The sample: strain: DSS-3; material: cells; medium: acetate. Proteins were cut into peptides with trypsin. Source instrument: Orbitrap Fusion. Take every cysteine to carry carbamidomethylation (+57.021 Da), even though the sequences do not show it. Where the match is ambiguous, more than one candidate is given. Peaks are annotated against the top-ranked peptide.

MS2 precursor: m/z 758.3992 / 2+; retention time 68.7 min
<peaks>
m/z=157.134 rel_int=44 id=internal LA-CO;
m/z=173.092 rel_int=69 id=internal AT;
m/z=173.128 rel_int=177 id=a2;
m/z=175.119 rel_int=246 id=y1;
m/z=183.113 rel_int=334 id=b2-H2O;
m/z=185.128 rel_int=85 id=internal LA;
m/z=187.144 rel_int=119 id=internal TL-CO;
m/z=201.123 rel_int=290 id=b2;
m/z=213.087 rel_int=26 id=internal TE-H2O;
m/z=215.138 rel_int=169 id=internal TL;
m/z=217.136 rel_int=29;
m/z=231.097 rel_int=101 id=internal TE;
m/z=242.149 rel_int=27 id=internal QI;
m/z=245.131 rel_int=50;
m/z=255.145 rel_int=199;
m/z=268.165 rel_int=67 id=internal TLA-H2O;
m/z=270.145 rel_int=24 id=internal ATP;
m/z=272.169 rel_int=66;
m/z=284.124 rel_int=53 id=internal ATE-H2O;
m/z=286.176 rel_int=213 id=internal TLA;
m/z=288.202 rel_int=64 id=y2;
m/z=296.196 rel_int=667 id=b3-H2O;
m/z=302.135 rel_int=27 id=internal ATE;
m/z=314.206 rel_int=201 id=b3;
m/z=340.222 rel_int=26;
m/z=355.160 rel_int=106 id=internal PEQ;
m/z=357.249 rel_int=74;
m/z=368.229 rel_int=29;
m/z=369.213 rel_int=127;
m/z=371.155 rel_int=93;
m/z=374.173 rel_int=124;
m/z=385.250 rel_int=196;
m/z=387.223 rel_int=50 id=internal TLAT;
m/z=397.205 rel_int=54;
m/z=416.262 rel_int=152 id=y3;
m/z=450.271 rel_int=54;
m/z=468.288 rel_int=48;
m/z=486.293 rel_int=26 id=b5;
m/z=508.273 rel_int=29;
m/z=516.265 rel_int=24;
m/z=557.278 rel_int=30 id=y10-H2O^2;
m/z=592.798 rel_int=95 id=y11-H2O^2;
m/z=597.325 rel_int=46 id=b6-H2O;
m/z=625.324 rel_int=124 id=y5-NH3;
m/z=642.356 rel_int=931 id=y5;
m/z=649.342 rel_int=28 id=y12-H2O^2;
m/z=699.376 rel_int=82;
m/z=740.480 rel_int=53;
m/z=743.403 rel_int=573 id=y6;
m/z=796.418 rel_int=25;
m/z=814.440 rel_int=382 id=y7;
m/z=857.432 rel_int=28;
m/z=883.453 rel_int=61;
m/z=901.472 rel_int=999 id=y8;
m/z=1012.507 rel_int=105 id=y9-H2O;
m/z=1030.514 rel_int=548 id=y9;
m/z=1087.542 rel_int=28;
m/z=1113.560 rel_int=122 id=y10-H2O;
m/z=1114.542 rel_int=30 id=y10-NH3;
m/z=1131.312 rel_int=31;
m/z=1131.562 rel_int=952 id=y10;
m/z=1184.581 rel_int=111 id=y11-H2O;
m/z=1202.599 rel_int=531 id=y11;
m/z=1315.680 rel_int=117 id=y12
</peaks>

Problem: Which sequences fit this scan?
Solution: VTLATESATPEQIR
Match probability: 0.90